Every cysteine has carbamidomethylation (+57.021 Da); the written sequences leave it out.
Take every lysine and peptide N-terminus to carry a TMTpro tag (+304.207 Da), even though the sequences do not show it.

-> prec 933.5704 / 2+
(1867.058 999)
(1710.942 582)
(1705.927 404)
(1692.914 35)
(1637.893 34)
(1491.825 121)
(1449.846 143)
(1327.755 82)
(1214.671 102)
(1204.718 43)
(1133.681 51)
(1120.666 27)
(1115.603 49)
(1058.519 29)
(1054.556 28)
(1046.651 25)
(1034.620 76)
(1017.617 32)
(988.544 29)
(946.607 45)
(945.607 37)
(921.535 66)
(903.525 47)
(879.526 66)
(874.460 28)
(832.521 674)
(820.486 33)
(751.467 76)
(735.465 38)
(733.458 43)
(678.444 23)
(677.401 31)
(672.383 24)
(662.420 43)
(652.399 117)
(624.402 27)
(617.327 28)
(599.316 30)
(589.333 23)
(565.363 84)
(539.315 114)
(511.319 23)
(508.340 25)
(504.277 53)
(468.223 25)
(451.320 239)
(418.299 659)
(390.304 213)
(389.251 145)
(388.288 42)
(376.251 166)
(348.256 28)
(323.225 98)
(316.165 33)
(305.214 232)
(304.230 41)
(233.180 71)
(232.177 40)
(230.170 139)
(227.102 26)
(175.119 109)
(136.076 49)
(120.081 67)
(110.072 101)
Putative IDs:
1. LPFASTLPGLNK, 0.99
Calculated mass: 1865.1272 Da
Share of listed intensity explained: 38%
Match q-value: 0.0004
Protein match: Autophagy-related protein 2 homolog A (ATG2A, A0A9F2WKP0)
Location: 438-449
Residues whose order the peaks leave open: P2-F3
Ion assignments: 120.081 [F immonium] | 305.214 [whole tag] | 316.165 [int PFA] | 390.304 [a1+] | 418.299 [b1+] | 451.320 [y1+] | 565.363 [y2+] | 617.327 [int PFASTL] | 662.420 [b3+] | 678.444 [y3+] | 733.458 [b4+] | 735.465 [y4+] | 820.486 [b5+] | 832.521 [y5+] | 903.525 [b6-H2O+] | 921.535 [b6+] | 945.607 [y6+] | 1034.620 [b7+] | 1046.651 [y7+] | 1133.681 [y8+] | 1204.718 [y9+]

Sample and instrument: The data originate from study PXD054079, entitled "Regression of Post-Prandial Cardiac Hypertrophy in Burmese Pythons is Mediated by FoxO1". The sample was obtained from Python bivittatus. Recorded for this sample: material: heart ventricle tissue; mixed: pooled feeding timepoints (TMT multiplex). Protein cleavage by trypsin. Data were collected on Q Exactive HF-X. These are deconvoluted peaks, so an ion of higher charge, the precursor included, can appear at its 1+ m/z.